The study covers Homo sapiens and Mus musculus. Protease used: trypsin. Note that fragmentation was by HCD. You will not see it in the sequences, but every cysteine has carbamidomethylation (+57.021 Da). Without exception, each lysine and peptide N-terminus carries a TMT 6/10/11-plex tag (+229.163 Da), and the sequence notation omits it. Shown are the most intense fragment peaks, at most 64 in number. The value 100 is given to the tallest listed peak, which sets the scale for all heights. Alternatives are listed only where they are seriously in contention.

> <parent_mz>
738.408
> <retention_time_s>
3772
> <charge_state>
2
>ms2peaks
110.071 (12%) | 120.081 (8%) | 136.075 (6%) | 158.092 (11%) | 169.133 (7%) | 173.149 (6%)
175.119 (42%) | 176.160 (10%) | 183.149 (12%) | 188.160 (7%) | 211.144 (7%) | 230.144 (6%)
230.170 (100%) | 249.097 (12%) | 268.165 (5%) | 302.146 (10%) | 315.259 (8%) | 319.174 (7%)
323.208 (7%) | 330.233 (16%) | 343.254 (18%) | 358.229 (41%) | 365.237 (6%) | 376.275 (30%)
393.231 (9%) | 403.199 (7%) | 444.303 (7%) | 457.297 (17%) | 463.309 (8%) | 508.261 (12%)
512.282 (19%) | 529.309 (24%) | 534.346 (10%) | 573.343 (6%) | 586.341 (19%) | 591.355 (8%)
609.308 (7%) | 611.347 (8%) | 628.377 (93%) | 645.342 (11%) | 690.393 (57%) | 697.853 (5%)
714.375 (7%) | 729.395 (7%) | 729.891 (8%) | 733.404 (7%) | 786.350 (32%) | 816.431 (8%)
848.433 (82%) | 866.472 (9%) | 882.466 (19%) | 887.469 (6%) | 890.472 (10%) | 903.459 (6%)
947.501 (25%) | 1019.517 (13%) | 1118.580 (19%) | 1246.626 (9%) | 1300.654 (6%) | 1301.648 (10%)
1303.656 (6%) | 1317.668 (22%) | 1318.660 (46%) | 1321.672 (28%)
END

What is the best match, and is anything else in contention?
QVEFDVPIGSR
ID confidence: 0.99

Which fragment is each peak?
230.170 → cleaved tag
628.377 → y6
848.433 → b5
175.119 → y1
358.229 → b1
947.501 → b6
529.309 → y5
586.341 → b3
512.282 → y5-NH3
1118.580 → y10
457.297 → b2
330.233 → a1
1019.517 → y9
183.149 → PI-CO internal
158.092 → y1-NH3
890.472 → y8
302.146 → y3-NH3
120.081 → imm F
729.891 → prec-NH3²⁺
611.347 → y6-NH3
729.395 → prec-H2O²⁺
733.404 → b4
319.174 → y3
211.144 → PI internal
268.165 → PIG internal

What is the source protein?
NADH dehydrogenase [ubiquinone] iron-sulfur protein 2, mitochondrial (Ndufs2, Q91WD5, Mus musculus), residues 313 to 323.

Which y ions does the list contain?
y1, y3, y5, y6, y8, y9 and y10.

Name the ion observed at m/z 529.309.
m/z 529.309 = y5; the last 5 residues (PIGSR), charge 1+.